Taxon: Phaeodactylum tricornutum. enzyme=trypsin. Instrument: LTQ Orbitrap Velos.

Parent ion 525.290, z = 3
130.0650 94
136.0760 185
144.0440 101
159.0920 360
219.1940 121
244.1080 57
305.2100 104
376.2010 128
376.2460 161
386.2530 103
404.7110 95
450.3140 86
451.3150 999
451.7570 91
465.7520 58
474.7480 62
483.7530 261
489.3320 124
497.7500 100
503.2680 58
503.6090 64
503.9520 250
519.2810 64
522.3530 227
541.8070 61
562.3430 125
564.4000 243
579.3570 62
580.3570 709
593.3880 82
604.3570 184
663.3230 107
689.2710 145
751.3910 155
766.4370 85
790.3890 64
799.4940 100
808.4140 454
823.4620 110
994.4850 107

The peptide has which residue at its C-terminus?
It is lysine (K).

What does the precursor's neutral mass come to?
It is 1572.848 Da, since (m/z − 1.00728) × 3 gives that value.

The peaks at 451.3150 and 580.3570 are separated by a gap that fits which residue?
For a gap of 129.0420, the match is glutamate (E), with residue mass 129.0426.

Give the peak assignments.
y1 +K(itraq8) at 451.3150, y2 +E at 580.3570, y3 +W at 766.4370, y4 +G at 823.4620, b1 +(itraq8)-A at 376.2460, b2 +L at 489.3320, b3 +D at 604.3570, b4 +M(ox) at 751.3910, b5 +G at 808.4140, b6 +W at 994.4850, y2-H2O at 562.3430, parent-CH4SO(3+) at 503.9520, parent-H2O(3+) at 519.2810, internal GW at 244.1080, imm(W) at 159.0920, cleaved tag at 305.2100

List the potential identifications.
(itraq8)-ALDM(ox)GWEK(itraq8)
Conf.: almost certain

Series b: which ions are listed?
b1, b2, b3, b4, b5 and b6.

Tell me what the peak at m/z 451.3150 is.
That peak, m/z 451.3150, is y1: the last residue (K), charge 1+.